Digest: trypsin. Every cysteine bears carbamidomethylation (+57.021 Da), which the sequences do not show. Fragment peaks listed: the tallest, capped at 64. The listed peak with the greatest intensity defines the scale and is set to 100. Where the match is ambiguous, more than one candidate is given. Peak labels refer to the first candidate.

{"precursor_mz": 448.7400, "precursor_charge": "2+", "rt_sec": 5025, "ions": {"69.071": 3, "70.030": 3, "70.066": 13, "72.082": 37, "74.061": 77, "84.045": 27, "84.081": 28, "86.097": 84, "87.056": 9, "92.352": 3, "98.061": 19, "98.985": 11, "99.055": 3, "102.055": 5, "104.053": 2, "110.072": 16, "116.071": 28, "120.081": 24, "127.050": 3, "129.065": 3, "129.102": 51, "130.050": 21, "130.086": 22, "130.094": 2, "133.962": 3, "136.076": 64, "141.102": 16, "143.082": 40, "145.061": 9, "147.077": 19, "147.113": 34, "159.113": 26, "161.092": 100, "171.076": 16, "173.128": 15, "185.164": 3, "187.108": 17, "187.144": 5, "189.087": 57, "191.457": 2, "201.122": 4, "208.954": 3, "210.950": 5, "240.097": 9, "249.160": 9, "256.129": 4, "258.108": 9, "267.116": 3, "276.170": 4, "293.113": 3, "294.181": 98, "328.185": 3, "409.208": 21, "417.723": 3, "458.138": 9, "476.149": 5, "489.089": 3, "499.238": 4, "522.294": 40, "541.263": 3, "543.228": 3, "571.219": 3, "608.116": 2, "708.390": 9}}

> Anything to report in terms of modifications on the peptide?
No reportable modification.

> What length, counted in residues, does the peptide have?
Its length is 8 residues.

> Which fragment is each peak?
y(1) = 147.113; y(2) = 294.181; y(3) = 409.208; y(4) = 522.294; y(6) = 708.390; b(2) = 189.087; y(1)-H2O = 129.102; y(1)-NH3 = 130.086; y(2)-H2O = 276.170; b(2)-H2O = 171.076; b(3)-H2O = 258.108; a(1) = 74.061; a(2) = 161.092; int(SV-CO) = 159.113; int(SV) = 187.108; int(VLD) = 328.185; immonium V = 72.082; immonium K-NH3 = 84.081; immonium L/I = 86.097; immonium F = 120.081

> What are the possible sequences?
TSSVLDFK, probability 0.99

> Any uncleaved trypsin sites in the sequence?
Zero missed sites.

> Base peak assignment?
m/z 161.092 = a(2); the first 2 residues (TS), charge 1+, minus CO.

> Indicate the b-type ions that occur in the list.
b2.

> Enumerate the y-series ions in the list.
y1, y2, y3, y4 and y6.